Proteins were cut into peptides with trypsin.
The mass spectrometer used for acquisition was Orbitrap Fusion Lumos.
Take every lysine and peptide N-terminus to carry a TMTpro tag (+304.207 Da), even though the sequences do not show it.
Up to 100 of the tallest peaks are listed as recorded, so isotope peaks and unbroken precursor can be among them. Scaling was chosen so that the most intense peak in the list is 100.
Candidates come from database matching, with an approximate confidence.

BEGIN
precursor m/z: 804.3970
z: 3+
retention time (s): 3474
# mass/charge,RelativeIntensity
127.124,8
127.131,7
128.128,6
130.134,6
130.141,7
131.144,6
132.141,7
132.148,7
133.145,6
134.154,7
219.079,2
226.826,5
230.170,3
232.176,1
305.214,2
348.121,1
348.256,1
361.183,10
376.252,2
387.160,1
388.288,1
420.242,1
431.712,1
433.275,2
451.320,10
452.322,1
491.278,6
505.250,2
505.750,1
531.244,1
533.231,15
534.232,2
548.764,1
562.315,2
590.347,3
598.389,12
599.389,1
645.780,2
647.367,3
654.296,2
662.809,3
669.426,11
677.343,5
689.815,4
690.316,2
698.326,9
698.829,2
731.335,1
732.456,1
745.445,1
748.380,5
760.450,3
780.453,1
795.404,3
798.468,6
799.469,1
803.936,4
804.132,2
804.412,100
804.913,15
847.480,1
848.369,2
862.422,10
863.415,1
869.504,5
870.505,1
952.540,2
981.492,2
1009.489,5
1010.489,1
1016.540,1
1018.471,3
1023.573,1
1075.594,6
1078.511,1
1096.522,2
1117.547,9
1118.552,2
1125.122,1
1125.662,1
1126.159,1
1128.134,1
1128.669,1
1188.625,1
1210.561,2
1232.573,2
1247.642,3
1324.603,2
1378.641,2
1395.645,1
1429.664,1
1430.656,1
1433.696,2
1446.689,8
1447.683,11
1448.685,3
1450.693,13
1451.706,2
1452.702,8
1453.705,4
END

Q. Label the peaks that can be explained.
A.
451.320 y1 +K
598.389 y2 +F
669.426 y3 +A
798.468 y4 +E
869.504 y5 +A
1016.540 y6 +M[Oxidation]
433.275 b1 +Q
562.315 b2 +E
677.343 b3 +D
748.380 b4 +A
862.422 b5 +N
1009.489 b6 +F
1096.522 b7 +S
1210.561 b8 +N
1324.603 b9 +N
1395.645 b10 +A
780.453 y4-H2O
952.540 y6-CH4SO
1023.573 y7-CH4SO
1078.511 b7-H2O
981.492 a6
348.121 internal M[Oxidation]AE
387.160 internal SNNA
305.214 whole tag
127.124 reporter
127.131 reporter
128.128 reporter
130.134 reporter
130.141 reporter
131.144 reporter
132.141 reporter
132.148 reporter
133.145 reporter
134.154 reporter
452.322 y1 iso1
599.389 y2 iso1
799.469 y4 iso1
870.505 y5 iso1
1010.489 b6 iso1

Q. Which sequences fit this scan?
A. QEDANFSNNAM[Oxidation]AEAFK
How sure: 0.99
Other candidates: -
Looks chimeric with: ADVGISLDGDADR/2 at m/z 804.41, with y3 361.183, b2 491.278, y5 533.231, b3 590.347, b4 647.367, b5 760.450, b6 847.480, y8 848.369, b8 1075.594, y11 1117.547, y12 1232.573, b10 1247.642